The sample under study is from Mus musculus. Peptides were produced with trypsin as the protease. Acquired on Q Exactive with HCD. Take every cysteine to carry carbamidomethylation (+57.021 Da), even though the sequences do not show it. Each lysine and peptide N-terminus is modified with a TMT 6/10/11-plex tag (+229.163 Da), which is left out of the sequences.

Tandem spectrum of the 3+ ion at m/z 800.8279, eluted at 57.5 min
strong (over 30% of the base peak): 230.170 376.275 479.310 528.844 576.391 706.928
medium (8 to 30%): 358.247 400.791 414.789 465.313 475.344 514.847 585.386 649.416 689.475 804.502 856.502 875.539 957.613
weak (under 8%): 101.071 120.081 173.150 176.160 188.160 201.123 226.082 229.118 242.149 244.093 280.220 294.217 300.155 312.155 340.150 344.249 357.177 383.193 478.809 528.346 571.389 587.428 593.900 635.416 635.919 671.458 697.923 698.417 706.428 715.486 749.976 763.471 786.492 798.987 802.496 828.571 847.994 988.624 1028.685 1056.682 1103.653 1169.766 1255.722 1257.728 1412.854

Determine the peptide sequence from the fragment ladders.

Precursor neutral mass is 2399.462 Da (m/z 800.8279, charge state 3+).

y-ion series, C-terminus onward, starting at 19.018 (water plus a proton):
y1 376.275: +357.257 = K(+229.16)
y2 475.344: +99.069 = V
y3 576.391: +101.047 = T
y4 689.475: +113.084 = L/I
y5 804.502: +115.027 = D
y6 875.539: +71.037 = A
y7 988.624: +113.085 = L/I
y8 1103.653: +115.029 = D
Delta (MH+ - last y): 1296.82 = an unassigned stretch

From a start of one proton (1.007), the b ions read from the N-terminal end:
b1 587.428: +586.421 = K(+229.16) with the terminal +229.16
b2 715.486: +128.058 = Q
b3 828.571: +113.085 = L/I
b4 957.613: +129.042 = E
b5 1056.682: +99.069 = V
b6 1169.766: +113.084 = L/I
b8 1412.854: +243.088 = perhaps D + Q, or E + N, or G + W (order unknown)

From b 1169.766, y 1103.653 and the neutral mass: 128.06 = Q

Spectrum assigned to KQLEVLQDIADLTVK (calc. 2399.461 Da). Telling L from I takes more than these masses.

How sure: high
Annotation: 101.071 is imm Q, 201.123 is internal TV, 229.118 is internal EV, 230.170 is tag ion, 242.149 is internal QL, 244.093 is internal QD, 294.217 is b(1)^2, 300.155 is internal DIA, 357.177 is internal LQD, 358.247 is b(2)^2, 376.275 is y(1), 414.789 is b(3)^2, 475.344 is y(2), 479.310 is b(4)^2, 528.844 is b(5)^2, 576.391 is y(3), 585.386 is b(6)^2, 587.428 is b(1), 649.416 is b(7)^2, 689.475 is y(4), 697.923 is b(8)-H2O^2, 698.417 is b(8)-NH3^2, 706.928 is b(8)^2, 715.486 is b(2), 763.471 is b(9)^2, 786.492 is y(5)-H2O, 798.987 is b(10)^2, 804.502 is y(5), 828.571 is b(3), 847.994 is b(11)-NH3^2, 856.502 is b(11)^2, 875.539 is y(6), 957.613 is b(4), 988.624 is y(7), 1028.685 is a(5), 1056.682 is b(5), 1103.653 is y(8), 1169.766 is b(6), 1412.854 is b(8)